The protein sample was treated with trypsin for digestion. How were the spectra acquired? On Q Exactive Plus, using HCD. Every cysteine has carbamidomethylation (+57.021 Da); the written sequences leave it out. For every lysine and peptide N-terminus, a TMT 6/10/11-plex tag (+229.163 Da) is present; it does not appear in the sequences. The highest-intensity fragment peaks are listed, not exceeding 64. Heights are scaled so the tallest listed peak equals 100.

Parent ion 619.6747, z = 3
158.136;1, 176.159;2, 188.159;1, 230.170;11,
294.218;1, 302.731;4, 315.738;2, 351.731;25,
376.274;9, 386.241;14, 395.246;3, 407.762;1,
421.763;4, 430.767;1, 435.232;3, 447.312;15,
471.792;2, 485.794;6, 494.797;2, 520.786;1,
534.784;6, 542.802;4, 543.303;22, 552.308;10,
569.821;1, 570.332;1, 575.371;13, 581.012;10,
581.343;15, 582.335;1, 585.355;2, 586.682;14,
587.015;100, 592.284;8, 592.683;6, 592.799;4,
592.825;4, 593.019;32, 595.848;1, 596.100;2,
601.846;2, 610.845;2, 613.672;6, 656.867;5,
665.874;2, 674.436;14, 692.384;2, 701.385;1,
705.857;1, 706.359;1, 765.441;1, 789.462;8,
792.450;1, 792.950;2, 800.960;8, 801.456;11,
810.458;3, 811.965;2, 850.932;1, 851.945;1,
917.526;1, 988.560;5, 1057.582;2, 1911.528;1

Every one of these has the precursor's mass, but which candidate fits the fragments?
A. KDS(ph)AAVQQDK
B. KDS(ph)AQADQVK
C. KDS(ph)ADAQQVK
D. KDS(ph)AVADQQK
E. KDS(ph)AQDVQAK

Answer: E

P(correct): 99%
Fragment annotation:
m/z 376.274: y1
m/z 447.312: y2
m/z 575.371: y3
m/z 674.436: y4
m/z 789.462: y5
m/z 917.526: y6
m/z 988.560: y7
m/z 294.218: b1++
m/z 351.731: b2++
m/z 435.232: b3++
m/z 534.784: b5++
m/z 592.284: b6++
m/z 705.857: b8++
m/z 1057.582: y8-H3PO4
m/z 386.241: b3-H3PO4++
m/z 421.763: b4-H3PO4++
m/z 485.794: b5-H3PO4++
m/z 543.303: b6-H3PO4++
m/z 656.867: b8-H3PO4++
m/z 692.384: b9-H3PO4++
m/z 587.015: parent-H3PO4+++
m/z 613.672: parent-H2O+++
m/z 230.170: cleaved tag
m/z 706.359: b8++ isotope